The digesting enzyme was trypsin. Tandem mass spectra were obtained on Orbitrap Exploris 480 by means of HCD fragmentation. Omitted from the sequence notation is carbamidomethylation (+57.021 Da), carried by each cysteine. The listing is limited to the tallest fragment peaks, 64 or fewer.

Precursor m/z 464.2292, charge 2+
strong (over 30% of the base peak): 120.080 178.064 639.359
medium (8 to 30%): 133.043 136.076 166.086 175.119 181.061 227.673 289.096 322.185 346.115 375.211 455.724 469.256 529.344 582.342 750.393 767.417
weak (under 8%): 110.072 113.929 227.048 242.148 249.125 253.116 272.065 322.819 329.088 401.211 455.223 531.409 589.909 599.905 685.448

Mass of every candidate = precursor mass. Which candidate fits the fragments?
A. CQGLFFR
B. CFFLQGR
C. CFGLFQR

A, sequence CQGLFFR. b and y ions that find a matching peak: 8 for A, 2 for B and 2 for C.

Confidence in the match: confident, 99%
Peak annotations: [(120.08, "imm F"), (133.04, "a1"), (175.12, "y1"), (272.07, "b2-17"), (289.10, "b2"), (322.19, "y2"), (329.09, "b3-17"), (346.12, "b3"), (455.22, "precursor-18(2+)"), (469.26, "y3"), (582.34, "y4"), (639.36, "y5"), (750.39, "y6-17"), (767.42, "y6")]